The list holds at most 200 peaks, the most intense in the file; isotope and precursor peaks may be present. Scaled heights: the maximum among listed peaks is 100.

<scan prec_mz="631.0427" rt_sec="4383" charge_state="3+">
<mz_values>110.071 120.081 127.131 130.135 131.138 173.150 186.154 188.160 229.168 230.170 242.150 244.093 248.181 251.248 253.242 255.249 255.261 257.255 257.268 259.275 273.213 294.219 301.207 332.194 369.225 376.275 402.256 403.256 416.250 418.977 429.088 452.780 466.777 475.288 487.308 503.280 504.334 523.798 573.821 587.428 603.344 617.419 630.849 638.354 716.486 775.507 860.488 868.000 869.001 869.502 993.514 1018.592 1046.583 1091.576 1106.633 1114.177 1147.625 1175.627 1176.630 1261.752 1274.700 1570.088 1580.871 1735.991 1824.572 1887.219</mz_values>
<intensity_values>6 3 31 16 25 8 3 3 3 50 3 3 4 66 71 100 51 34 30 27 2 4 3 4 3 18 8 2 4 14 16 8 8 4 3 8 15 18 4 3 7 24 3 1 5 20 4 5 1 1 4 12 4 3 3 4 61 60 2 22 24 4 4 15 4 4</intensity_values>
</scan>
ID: (+229.16)-K(+229.16)SEENEVLQK(+229.16) (99%)
Modified residues: a TMT 6/10/11-plex tag on the N-terminus, a TMT 6/10/11-plex tag on K1 and a TMT 6/10/11-plex tag on K10; Calculated monoisotopic mass: 1890.1031 Da; Share of listed intensity explained: 36%; Bond coverage: 8 of 9; Neutral mass: 1890.106 Da; Order taken from the database: S2-E3
Annotated peaks: 127.131 reporter ion; 130.135 reporter ion; 131.138 reporter ion; 230.170 whole tag; 294.219 b1++; 376.275 y1; 402.256 b3++; 466.777 b4++; 487.308 y2-NH3; 504.334 y2; 523.798 b5++; 587.428 b1; 617.419 y3; 716.486 y4; 775.507 a3; 1018.592 a5; 1046.583 b5; 1175.627 b6; 1176.630 b6 13C; 1274.700 b7

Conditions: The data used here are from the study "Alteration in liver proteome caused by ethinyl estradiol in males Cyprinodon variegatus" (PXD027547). Organism: Cyprinodon variegatus. Conditions of this sample: run type: fraction series; material: liver; sex: male; TMT mix: 5 ethinyl estradiol 100 ng/L pools and 5 solvent control (DMSO) pools; time: 7 days exposure. Protein cleavage by trypsin. The peptides were measured on LTQ Orbitrap Elite.